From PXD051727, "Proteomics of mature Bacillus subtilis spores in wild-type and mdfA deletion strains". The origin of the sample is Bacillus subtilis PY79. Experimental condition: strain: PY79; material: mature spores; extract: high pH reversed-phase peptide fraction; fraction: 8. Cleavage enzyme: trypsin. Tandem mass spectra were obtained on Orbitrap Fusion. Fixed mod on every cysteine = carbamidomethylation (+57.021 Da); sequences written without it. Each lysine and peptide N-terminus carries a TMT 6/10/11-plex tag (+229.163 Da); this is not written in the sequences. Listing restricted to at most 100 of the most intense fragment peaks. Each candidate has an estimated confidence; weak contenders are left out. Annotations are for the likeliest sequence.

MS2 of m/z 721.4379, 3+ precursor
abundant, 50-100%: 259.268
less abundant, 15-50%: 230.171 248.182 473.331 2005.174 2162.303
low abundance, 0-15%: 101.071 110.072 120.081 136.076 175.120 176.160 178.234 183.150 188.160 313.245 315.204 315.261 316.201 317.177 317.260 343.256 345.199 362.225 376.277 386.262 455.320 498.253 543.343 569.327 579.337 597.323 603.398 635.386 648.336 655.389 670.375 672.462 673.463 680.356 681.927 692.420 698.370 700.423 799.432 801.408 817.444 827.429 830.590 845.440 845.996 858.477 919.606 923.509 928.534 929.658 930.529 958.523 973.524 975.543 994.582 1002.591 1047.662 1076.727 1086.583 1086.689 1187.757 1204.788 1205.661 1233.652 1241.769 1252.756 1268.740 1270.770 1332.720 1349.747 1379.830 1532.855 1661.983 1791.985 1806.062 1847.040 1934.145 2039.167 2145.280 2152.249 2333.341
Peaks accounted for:
376.277	y1+
473.331	y2+
830.590	y3+
929.658	y4+
1076.727	y5+
1204.788	y6+
345.199	b1+
498.253	b2+
597.323	b3+
698.370	b4+
845.440	b5+
958.523	b6+
1086.583	b7+
1233.652	b8+
1332.720	b9+
455.320	y2-H2O+
1187.757	y6-NH3+
680.356	b4-H2O+
827.429	b5-H2O+
569.327	a3+
670.375	a4+
817.444	a5+
930.529	a6+
1205.661	a8+
2162.303	precursor+
101.071	immonium Q
110.072	immonium H
120.081	immonium F
230.171	whole tag
Top candidate: DH[+15.9949]VTFIQFVKPK
Estimated probability: 90%
Other candidates: none
Chemical formula: C94[13C]12H167N20[15N]3O24; Error: +2.3 ppm; Bond coverage: 11 of 11; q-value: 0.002; Taxon: Bacillus subtilis; Order taken from the database: none